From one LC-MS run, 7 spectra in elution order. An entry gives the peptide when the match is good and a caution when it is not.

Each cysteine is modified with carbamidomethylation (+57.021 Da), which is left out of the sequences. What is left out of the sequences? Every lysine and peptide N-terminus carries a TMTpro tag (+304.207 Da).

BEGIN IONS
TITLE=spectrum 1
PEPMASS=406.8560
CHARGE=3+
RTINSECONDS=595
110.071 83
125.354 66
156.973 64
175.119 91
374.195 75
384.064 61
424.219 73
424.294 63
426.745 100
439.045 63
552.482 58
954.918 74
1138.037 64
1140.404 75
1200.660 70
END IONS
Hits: no confident match
Neutral mass: 1217.546 Da

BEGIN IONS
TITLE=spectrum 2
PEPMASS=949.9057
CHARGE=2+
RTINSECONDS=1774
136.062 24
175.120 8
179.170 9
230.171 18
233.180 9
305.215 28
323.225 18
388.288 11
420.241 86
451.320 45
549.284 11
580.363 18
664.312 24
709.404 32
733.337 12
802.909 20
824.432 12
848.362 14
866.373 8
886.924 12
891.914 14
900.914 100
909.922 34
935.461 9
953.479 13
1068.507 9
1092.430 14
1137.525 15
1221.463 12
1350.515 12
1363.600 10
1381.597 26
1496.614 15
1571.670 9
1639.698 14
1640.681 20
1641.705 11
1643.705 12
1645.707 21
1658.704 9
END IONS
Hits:
1) ES[Phospho]DDDEDEEK	40%
2) ES[Phospho]DDEDDEEK	35%
These differ by one swap of neighbours.
Neutral mass: 1897.797 Da
Ion assignments (first sequence): y1 451.320, y2 580.363, y3 709.404, y4 824.432, y5 953.479, y6 1068.507, y5-H2O 935.461, b4-H3PO4 733.337, b5-H3PO4 848.362, b7-H3PO4 1092.430, b8-H3PO4 1221.463, b9-H3PO4 1350.515, prec-H3PO4^2 900.914, whole tag 305.215

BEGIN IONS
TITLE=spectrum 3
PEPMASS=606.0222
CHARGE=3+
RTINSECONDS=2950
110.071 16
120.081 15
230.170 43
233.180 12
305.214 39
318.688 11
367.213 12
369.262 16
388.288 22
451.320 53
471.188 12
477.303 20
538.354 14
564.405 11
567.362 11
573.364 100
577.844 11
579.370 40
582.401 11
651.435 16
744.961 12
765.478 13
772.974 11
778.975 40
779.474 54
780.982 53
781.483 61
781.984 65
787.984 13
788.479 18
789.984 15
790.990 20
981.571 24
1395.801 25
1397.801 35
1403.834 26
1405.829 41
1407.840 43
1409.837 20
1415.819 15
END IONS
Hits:
1) KFS[Phospho]NSLK	95%
Mods: phosphorylation on S3; Theoretical neutral mass: 1815.0477 Da; Neutral mass: 1815.045 Da
Ion assignments: y1 451.320, y2 564.405, y3 651.435, y4 765.478, b1^2 369.262, y6-H3PO4 981.571, b3-H3PO4^2 477.303, b5-H3PO4^2 577.844, prec-H3PO4^3 573.364, immonium F 120.081, whole tag 305.214

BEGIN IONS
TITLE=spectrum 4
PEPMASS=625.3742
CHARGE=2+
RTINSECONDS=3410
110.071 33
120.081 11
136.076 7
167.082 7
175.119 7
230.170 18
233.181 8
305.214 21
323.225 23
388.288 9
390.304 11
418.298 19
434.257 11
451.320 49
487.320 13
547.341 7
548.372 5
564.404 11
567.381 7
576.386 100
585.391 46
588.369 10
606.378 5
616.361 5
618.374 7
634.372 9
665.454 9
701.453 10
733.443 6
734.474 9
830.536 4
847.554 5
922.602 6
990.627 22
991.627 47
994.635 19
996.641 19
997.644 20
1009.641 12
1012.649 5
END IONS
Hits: none found
Neutral mass: 1248.734 Da

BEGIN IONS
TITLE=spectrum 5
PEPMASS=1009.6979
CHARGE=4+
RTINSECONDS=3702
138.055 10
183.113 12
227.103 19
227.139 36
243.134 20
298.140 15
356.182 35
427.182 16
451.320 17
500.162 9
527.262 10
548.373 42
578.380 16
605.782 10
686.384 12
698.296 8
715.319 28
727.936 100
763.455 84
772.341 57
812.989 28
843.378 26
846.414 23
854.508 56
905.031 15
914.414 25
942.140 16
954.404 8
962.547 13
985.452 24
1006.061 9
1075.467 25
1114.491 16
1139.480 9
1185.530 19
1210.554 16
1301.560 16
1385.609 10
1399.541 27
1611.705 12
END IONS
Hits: no reliable match
Neutral mass: 4034.762 Da

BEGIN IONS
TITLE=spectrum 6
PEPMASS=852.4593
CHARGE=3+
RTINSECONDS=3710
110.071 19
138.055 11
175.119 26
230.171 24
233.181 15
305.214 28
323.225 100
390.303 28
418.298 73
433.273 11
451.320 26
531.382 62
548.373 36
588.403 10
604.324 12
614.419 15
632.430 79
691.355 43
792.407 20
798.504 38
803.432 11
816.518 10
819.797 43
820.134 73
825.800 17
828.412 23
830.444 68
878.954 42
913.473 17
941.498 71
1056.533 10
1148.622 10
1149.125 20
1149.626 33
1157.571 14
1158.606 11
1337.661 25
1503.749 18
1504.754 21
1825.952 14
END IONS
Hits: no confident match
Neutral mass: 2554.356 Da

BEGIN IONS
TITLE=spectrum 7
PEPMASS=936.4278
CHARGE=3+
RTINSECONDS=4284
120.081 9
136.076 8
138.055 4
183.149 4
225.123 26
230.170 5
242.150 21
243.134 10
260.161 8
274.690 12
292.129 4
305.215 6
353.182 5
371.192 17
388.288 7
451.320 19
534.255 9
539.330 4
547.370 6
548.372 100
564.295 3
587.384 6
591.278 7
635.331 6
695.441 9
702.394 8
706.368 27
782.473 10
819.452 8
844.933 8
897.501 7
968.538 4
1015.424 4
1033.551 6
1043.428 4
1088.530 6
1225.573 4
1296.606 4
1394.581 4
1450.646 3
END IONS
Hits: unknown
Neutral mass: 2806.262 Da

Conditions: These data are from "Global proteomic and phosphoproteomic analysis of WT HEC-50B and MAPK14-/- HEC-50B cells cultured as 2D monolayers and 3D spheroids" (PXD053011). Biological source: Homo sapiens. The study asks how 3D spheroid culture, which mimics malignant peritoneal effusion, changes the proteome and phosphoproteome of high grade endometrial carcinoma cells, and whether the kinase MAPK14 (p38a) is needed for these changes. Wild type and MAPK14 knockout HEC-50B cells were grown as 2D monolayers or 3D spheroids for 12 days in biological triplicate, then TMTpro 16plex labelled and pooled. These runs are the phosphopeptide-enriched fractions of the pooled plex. The proteins underwent trypsin digestion. The instrument was Orbitrap Exploris 480, and the fragmentation method was HCD.